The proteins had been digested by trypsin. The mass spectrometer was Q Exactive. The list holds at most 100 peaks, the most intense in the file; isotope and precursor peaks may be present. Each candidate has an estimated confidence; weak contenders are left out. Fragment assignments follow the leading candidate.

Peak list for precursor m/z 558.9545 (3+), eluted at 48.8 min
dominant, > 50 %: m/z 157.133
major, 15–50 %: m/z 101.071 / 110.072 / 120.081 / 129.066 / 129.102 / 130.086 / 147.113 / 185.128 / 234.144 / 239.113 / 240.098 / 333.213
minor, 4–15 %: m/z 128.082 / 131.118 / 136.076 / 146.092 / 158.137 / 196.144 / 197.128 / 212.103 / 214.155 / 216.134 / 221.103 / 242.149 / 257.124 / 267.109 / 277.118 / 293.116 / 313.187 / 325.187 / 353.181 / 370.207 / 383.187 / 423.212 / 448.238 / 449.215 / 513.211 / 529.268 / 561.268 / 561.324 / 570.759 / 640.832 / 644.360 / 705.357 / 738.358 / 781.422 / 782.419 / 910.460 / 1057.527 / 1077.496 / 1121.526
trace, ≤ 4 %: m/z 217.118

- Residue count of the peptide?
  The peptide has 14 residues.

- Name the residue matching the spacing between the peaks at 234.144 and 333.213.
  The spacing of 99.069 matches valine (V), whose residue mass is 99.068.

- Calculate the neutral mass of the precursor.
  Neutral mass: 1673.842 Da; formula: (m/z − 1.00728) × 3.

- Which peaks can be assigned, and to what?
  147.113 [y1], 234.144 [y2], 333.213 [y3], 448.238 [y4], 561.324 [y5], 423.212 [y7^2+], 1121.526 [y9], 561.268 [y9^2+], 185.128 [b2], 313.187 [b3], 129.102 [y1-H2O], 130.086 [y1-NH3], 216.134 [y2-H2O], 217.118 [y2-NH3], 644.360 [y6-CH4SO], 781.422 [y7-CH4SO], 910.460 [y8-CH4SO], 1057.527 [y9-CH4SO], 529.268 [y9-CH4SO^2+], 157.133 [a2], 214.155 [internal LQ-CO], 239.113 [internal EH-CO], 242.149 [internal LQ], 257.124 [internal QQ], 267.109 [internal EH], 277.118 [internal FE], 370.207 [internal LQQ], 513.211 [internal HM(ox)LD], 101.071 [imm Q], 110.072 [imm H], 120.081 [imm F], 158.137 [a2 isotope], 782.419 [y7-CH4SO isotope]

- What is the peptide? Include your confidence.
    ALQQIFEHM(ox)LDVSK | 98%

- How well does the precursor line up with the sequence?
  The deviation from the calculated m/z of 558.9555 is -1.8 ppm.

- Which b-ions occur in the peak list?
  b2 and b3.

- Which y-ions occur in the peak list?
  y1, y2, y3, y4, y5, y7 and y9.

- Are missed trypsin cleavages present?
  Missed cleavages: none.